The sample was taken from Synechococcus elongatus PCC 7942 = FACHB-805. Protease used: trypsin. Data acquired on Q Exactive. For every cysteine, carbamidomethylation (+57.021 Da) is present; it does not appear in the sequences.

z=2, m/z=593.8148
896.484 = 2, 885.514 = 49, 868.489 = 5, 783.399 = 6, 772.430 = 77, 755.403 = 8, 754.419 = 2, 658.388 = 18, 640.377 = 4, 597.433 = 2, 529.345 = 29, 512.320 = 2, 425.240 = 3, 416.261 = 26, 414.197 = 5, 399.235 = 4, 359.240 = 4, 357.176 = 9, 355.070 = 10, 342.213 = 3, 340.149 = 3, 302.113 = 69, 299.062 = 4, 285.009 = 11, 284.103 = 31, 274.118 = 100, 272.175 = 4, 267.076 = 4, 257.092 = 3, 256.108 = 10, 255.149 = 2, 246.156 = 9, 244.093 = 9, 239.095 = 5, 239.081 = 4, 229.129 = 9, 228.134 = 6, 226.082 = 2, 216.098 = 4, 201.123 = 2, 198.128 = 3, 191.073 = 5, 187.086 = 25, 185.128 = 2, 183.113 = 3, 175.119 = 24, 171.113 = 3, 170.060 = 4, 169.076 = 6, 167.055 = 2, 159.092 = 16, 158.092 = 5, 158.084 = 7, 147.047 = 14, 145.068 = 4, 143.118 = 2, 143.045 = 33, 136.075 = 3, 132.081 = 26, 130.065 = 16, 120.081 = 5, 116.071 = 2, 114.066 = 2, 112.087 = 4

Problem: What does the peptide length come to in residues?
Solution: Its length is 10 residues.

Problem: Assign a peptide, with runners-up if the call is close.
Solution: DWINELGLAR
Estimated confidence: firm, 99%
Lower-ranked matches: n/a

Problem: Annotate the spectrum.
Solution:
a2	274.118
y7	772.430
b2	302.113
y8	885.514
b2-H2O	284.103
y5	529.345
y4	416.261
y1	175.119
y6	658.388
immonium W	159.092
NE internal	244.093
INE internal	357.176
y2-NH3	229.129
y2	246.156
y7-NH3	755.403
IN internal	228.134
NELG internal	414.197
y1-NH3	158.092
y8-NH3	868.489
y3	359.240
immonium R-NH3	112.087
y4-NH3	399.235
NE-CO internal	216.098
y6-H2O	640.377
y3-NH3	342.213
LG internal	171.113
NE-H2O internal	226.082
LA internal	185.128
y5-NH3	512.320
y7-H2O	754.419
LG-CO internal	143.118

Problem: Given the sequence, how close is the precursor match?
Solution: Using the theoretical m/z of 593.8144, one obtains an error of +0.7 ppm.

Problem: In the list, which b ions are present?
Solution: b2.

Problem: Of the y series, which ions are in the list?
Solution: y1, y2, y3, y4, y5, y6, y7 and y8.

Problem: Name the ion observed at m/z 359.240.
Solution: Ion y3 is the peak at m/z 359.240: the last 3 residues (LAR), charge 1+.